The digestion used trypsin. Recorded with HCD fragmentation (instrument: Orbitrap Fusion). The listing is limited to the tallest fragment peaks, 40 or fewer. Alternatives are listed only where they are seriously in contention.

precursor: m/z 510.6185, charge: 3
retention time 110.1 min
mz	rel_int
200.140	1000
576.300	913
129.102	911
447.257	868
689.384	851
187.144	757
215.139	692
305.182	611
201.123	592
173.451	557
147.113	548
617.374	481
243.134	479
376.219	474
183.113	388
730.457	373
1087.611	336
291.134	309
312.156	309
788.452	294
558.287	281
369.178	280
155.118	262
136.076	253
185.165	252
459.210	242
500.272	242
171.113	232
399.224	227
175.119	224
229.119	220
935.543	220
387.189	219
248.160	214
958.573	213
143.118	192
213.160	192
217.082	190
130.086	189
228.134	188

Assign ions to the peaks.
147.113	y1+
248.160	y2+
305.182	y3+
376.219	y4+
447.257	y5+
576.300	y6+
689.384	y7+
788.452	y8+
171.113	b2+
399.224	b4+
500.272	b5+
129.102	y1-H2O+
130.086	y1-NH3+
558.287	y6-H2O+
143.118	a2+
387.189	internal GIDT
459.210	internal DTLE

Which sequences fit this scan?
- IGIDTLEVLEAAGTK [0.90]
- LGIDTLEVLEAAGTK [0.05]

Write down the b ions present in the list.
b2, b4 and b5.